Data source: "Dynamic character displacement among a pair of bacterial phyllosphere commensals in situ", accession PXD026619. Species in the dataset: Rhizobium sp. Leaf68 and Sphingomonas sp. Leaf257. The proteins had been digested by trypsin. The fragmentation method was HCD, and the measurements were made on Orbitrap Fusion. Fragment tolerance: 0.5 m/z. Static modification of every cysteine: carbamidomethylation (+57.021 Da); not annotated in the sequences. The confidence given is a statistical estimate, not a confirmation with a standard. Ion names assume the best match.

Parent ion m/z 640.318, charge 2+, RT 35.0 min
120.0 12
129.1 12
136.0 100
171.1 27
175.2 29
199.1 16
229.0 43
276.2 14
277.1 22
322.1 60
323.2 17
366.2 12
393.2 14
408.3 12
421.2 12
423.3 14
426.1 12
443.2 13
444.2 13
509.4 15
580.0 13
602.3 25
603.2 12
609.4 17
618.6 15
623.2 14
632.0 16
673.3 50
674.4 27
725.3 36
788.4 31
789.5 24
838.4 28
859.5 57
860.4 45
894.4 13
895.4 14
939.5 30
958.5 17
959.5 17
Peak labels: y1 = 175.2; y5 = 602.3; y6 = 673.3; y7 = 788.4; y8 = 859.5; b3 = 322.1; b4 = 421.2; b10-17 = 959.5; a4 = 393.2; y9 or b10-18 = 958.5; immonium Y = 136.0; y5 13C = 603.2; y6 13C = 674.4
Candidates, best first:
1. TGYVADAGQIER (very high)
Formula: C54H86N16O20 | Calculated monoisotopic mass: 1278.6204 Da | Intensity explained: 46% | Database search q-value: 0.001 | Stretches of unproven order: T1-Y3, G8-E11